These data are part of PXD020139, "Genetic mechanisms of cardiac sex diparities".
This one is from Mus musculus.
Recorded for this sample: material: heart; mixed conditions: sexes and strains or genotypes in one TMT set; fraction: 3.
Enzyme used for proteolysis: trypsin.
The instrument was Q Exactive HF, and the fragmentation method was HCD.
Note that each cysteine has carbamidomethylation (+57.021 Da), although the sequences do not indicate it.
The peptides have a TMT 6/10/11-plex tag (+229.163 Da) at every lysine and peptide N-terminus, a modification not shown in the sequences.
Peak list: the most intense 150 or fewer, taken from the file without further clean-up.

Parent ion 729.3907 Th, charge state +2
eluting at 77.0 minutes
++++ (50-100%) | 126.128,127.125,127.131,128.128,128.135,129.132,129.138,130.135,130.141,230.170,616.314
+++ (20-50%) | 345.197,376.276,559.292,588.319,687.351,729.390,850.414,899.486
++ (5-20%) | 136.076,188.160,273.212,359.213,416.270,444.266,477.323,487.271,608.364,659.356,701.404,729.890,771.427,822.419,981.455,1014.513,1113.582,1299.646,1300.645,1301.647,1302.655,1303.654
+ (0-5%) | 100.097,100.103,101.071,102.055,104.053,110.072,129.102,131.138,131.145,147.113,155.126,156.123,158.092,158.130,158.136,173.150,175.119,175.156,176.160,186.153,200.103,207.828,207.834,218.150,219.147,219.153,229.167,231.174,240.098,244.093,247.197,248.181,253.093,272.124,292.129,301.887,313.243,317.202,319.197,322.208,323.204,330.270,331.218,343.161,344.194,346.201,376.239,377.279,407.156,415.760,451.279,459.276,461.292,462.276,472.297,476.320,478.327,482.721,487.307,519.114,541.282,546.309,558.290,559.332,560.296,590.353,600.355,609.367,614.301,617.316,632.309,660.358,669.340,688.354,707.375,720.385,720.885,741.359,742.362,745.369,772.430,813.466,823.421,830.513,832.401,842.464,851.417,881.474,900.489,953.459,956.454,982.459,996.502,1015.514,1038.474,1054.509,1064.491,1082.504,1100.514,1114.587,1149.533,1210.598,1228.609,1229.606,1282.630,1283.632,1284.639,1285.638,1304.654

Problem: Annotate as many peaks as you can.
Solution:
m/z 104.05: imm(M)
m/z 126.13: reporter ion
m/z 127.13: reporter ion
m/z 127.13: reporter ion
m/z 128.13: reporter ion
m/z 128.14: reporter ion
m/z 129.13: reporter ion
m/z 129.14: reporter ion
m/z 130.14: reporter ion
m/z 130.14: reporter ion
m/z 131.14: reporter ion
m/z 131.15: reporter ion
m/z 136.08: imm(Y)
m/z 230.17: tag ion
m/z 231.17: tag ion+i
m/z 244.09: DGA internal
m/z 272.12: VDG internal
m/z 292.13: GAY internal
m/z 317.20: a1
m/z 343.16: VDGA internal
m/z 345.20: b1
m/z 346.20: b1+i
m/z 376.28: y1
m/z 377.28: y1+i
m/z 407.16: DGAY internal
m/z 416.27: a2
m/z 444.27: b2
m/z 477.32: y2
m/z 478.33: y2+i
m/z 541.28: b3-H2O
m/z 559.29: b3
m/z 560.30: b3+i
m/z 588.32: a4
m/z 590.35: y3-H2O
m/z 608.36: y3
m/z 609.37: y3+i
m/z 616.31: b4
m/z 617.32: b4+i
m/z 659.36: a5
m/z 660.36: a5+i
m/z 669.34: b5-H2O
m/z 687.35: b5
m/z 688.35: b5+i
m/z 720.39: p-H2O^2
m/z 720.89: p-H2O^2+i
m/z 729.39: p^2
m/z 729.89: p^2+i
m/z 771.43: y4
m/z 772.43: y4+i
m/z 822.42: a6
m/z 823.42: a6+i
m/z 832.40: b6-H2O
m/z 842.46: y5
m/z 850.41: b6
m/z 851.42: b6+i
m/z 881.47: y6-H2O
m/z 899.49: y6
m/z 900.49: y6+i
m/z 953.46: a7
m/z 981.46: b7
m/z 982.46: b7+i
m/z 996.50: y7-H2O
m/z 1014.51: y7
m/z 1015.51: y7+i
m/z 1054.51: a8
m/z 1064.49: b8-H2O
m/z 1082.50: b8
m/z 1113.58: y8
m/z 1114.59: y8+i

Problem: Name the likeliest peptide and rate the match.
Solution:
1. DVDGAYMTK - 99%